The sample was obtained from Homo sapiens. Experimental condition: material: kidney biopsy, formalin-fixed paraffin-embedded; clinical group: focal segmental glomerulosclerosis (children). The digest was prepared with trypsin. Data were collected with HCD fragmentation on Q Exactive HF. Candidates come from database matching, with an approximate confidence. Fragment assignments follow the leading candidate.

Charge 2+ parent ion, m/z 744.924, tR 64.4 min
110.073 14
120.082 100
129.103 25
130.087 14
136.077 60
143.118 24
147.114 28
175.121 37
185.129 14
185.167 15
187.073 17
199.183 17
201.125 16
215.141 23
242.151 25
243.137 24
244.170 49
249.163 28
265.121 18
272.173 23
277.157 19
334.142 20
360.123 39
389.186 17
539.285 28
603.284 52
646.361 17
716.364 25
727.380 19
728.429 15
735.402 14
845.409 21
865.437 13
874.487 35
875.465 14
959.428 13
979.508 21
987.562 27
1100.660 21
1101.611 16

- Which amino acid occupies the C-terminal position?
  R = arginine.

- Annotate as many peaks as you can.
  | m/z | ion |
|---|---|
| 175.121 | y_1 |
| 272.173 | y_2 |
| 646.361 | y_5 |
| 874.487 | y_7 |
| 987.562 | y_8 |
| 1100.660 | y_9 |
| 242.151 | b_2 |
| 389.186 | b_3 |
| 728.429 | b_6 |
| 120.082 | imm F |

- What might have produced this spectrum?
  LQM[+15.9949]LIIDNFIPR
Confidence in the match: confident, 99%

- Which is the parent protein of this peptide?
  Kinesin-like protein KIF3A (KIF3A, Q9Y496), residues 587 to 598.

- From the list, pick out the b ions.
  b2, b3 and b6.

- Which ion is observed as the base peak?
  It is imm F at m/z 120.082: the immonium ion of phenylalanine.

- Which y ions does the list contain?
  y1, y2, y5, y7, y8 and y9.